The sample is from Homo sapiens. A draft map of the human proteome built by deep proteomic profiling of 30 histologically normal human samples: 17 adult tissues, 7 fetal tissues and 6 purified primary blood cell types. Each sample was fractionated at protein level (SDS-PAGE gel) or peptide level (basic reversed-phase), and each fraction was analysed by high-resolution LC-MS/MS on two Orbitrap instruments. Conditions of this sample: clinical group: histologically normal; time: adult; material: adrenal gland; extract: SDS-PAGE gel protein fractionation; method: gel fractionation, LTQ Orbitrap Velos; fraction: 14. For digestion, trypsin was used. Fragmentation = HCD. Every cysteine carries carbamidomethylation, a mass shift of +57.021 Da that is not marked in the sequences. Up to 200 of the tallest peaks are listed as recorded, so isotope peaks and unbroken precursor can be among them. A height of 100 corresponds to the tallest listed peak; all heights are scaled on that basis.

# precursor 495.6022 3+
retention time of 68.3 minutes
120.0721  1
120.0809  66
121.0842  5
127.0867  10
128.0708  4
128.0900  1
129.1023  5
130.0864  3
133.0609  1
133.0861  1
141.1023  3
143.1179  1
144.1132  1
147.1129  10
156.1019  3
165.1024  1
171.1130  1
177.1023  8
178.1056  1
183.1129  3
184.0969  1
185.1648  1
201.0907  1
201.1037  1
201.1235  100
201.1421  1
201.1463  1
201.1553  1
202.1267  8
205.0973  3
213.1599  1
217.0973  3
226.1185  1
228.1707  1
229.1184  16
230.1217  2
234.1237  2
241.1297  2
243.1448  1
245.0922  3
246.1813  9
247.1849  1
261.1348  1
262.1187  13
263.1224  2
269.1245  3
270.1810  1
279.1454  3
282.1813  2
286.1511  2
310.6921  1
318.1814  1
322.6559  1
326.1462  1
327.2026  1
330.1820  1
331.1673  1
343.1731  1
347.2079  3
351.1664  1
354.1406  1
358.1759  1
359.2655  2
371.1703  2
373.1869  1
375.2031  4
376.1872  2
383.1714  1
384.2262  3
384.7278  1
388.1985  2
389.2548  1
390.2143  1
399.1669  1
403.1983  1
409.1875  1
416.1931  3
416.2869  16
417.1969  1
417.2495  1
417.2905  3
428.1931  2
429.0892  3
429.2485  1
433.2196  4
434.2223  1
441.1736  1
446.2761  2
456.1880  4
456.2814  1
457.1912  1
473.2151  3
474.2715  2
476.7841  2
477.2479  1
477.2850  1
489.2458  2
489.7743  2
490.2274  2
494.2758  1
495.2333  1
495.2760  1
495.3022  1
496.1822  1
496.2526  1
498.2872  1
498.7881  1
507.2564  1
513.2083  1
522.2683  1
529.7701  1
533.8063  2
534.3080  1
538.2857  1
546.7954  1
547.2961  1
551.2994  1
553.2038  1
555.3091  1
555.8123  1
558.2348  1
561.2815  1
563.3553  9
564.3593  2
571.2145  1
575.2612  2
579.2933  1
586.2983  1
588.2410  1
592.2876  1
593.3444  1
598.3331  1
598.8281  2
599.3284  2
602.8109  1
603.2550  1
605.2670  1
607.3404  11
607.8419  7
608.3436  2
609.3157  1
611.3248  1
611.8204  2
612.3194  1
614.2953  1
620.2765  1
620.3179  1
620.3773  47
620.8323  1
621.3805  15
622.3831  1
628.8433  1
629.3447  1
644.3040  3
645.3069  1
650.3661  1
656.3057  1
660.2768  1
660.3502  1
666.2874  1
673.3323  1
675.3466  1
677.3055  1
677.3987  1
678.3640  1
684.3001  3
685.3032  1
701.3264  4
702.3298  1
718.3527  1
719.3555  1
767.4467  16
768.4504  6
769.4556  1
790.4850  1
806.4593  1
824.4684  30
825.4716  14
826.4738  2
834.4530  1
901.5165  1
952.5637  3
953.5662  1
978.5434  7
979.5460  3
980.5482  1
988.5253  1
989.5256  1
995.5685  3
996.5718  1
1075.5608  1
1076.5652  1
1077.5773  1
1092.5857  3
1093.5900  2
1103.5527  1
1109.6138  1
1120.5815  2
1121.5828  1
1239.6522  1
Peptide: DIFNK(+43.01)GFGFGLVK
Assignment confidence: 50%
Not ruled out: (+43.01)-DIFNKGFGFGLVK (confidence 45%)
Measured neutral mass: 1483.785 Da
What each peak is for the leading candidate: 120.0809 (immonium F) | 121.0842 (immonium F isotope) | 129.1023 (y1-H2O) | 130.0864 (y1-NH3) | 143.1179 (int(GL-CO)) | 147.1129 (y1) | 171.1130 (int(GL)) | 177.1023 (int(GF-CO)) | 178.1056 (int(GF-CO) isotope) | 185.1648 (int(LV-CO)) | 201.1235 (a2) | 205.0973 (int(GF)) | 213.1599 (int(LV)) | 228.1707 (y2-H2O) | 229.1184 (b2) | 230.1217 (b2 isotope) | 234.1237 (int(FN-CO)) | 246.1813 (y2) | 247.1849 (y2 isotope) | 262.1187 (int(FN)) | 263.1224 (int(FN) isotope) | 270.1810 (int(GLV)) | 282.1813 (y5²⁺) | 286.1511 (int(NK(+43.01))) | 310.6921 (y6²⁺) | 318.1814 (int(FGL)) | 322.6559 (b5-NH3²⁺) | 331.1673 (b5²⁺) | 343.1731 (int(NK(+43.01)G)) | 351.1664 (b6-NH3²⁺) | 358.1759 (b3-H2O) | 359.2655 (y3) | 375.2031 (int(IFN)) | 376.1872 (b3) | 384.2262 (y7²⁺) | 384.7278 (y7²⁺ isotope) | 409.1875 (int(GFGF)) | 416.2869 (y4) | 417.2495 (int(FGLV)) | 417.2905 (y4 isotope) | 433.2196 (int(FNK(+43.01))) | 434.2223 (int(FNK(+43.01)) isotope) | 489.7743 (y9-NH3²⁺) | 490.2274 (b4) | 498.2872 (y9²⁺) | 498.7881 (y9²⁺ isotope) | 546.7954 (y10-NH3²⁺) | 547.2961 (y10-NH3²⁺ isotope) | 555.3091 (y10²⁺) | 555.8123 (y10²⁺ isotope) | 563.3553 (y5) | 564.3593 (y5 isotope) | 620.3179 (b11²⁺) | 620.3773 (y6) | 621.3805 (y6 isotope) | 622.3831 (y6 2nd isotope) | 628.8433 (y11²⁺) | 629.3447 (y11²⁺ isotope) | 644.3040 (b5-NH3) | 645.3069 (b5-NH3 isotope) | 701.3264 (b6-NH3) | 702.3298 (b6-NH3 isotope) | 718.3527 (b6) | 719.3555 (b6 isotope) | 767.4467 (y7) | 768.4504 (y7 isotope) | 769.4556 (y7 2nd isotope) | 824.4684 (y8) | 825.4716 (y8 isotope) | 826.4738 (y8 2nd isotope) | 978.5434 (y9-NH3) | 979.5460 (y9-NH3 isotope) | 980.5482 (y9-NH3 2nd isotope) | 995.5685 (y9) | 996.5718 (y9 isotope) | 1092.5857 (y10-NH3) | 1093.5900 (y10-NH3 isotope) | 1109.6138 (y10) | 1239.6522 (y11-NH3)